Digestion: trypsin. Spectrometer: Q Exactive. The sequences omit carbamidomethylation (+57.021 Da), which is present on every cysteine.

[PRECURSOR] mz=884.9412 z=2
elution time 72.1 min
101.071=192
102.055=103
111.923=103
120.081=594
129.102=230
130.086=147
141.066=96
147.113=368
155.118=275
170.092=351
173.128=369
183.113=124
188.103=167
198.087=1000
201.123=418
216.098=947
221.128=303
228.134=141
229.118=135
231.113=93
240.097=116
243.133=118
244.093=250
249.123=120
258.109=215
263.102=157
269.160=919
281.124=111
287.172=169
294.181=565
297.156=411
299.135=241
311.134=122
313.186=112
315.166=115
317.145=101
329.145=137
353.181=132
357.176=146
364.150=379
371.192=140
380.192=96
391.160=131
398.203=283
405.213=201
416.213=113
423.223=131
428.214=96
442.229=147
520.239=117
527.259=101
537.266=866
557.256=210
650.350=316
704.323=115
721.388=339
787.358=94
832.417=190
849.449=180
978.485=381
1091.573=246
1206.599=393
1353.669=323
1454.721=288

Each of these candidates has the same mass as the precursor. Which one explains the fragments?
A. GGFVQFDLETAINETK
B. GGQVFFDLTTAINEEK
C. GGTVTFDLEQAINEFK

C (GGTVTFDLEQAINEFK).

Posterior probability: 99%
Annotation: 101.071 is imm(Q), 102.055 is imm(E), 120.081 is imm(F), 129.102 is y1-H2O, 130.086 is y1-NH3, 147.113 is y1, 173.128 is internal TV-CO, 183.113 is internal TV-H2O, 188.103 is a3, 198.087 is b3-H2O, 201.123 is internal TV, 216.098 is b3, 221.128 is internal TF-CO, 228.134 is internal IN, 229.118 is internal DL, 231.113 is internal TF-H2O, 240.097 is internal EQ-H2O, 243.133 is internal LE, 244.093 is internal NE, 249.123 is internal TF, 258.109 is internal EQ, 263.102 is internal FD, 287.172 is a4, 294.181 is y2, 297.156 is b4-H2O, 311.134 is internal EQA-H2O, 313.186 is internal QAI, 315.166 is b4, 329.145 is internal EQA, 353.181 is internal LEQ-H2O, 357.176 is internal INE, 364.150 is internal TFD, 371.192 is internal LEQ, 391.160 is internal NEF, 398.203 is b5-H2O, 405.213 is y3-H2O, 416.213 is b5, 423.223 is y3, 428.214 is internal AINE, 442.229 is internal LEQA, 520.239 is y4-NH3, 537.266 is y4, 650.350 is y5, 721.388 is y6, 832.417 is y7-NH3, 849.449 is y7, 978.485 is y8, 1091.573 is y9, 1206.599 is y10, 1353.669 is y11, 1454.721 is y12